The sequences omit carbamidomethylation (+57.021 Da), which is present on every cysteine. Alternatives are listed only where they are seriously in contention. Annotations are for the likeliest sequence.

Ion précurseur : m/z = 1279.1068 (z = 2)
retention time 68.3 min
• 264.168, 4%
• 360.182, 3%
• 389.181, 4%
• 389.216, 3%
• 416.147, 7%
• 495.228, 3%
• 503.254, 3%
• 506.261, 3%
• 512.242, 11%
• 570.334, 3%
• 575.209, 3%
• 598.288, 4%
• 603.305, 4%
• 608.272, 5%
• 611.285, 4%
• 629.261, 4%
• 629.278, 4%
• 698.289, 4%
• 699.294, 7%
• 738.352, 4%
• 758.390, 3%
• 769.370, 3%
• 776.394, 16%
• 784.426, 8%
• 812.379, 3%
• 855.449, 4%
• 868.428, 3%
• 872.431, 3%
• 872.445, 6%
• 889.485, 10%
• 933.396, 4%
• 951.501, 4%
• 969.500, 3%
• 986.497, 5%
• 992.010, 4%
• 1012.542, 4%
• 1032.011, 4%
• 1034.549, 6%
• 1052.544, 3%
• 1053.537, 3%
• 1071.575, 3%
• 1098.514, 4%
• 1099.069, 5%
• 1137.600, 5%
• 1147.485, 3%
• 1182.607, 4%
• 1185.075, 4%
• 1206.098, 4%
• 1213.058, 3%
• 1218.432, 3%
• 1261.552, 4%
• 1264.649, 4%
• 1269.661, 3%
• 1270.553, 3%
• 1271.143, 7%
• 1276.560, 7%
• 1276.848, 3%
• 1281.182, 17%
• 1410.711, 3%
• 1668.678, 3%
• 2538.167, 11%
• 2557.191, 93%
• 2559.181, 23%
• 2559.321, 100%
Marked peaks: no ion series assigned
Sequence: no peptide assigned
Observed mass: 2556.199 Da

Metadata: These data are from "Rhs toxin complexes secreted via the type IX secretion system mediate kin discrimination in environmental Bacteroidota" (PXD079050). Derived from Chryseobacterium nematophagum. Sample details: material: culture supernatant (secreted proteins); genotype: wild type; time: overnight culture; extract: TCA precipitation. The digest was prepared with trypsin. The instrument used was timsTOF HT.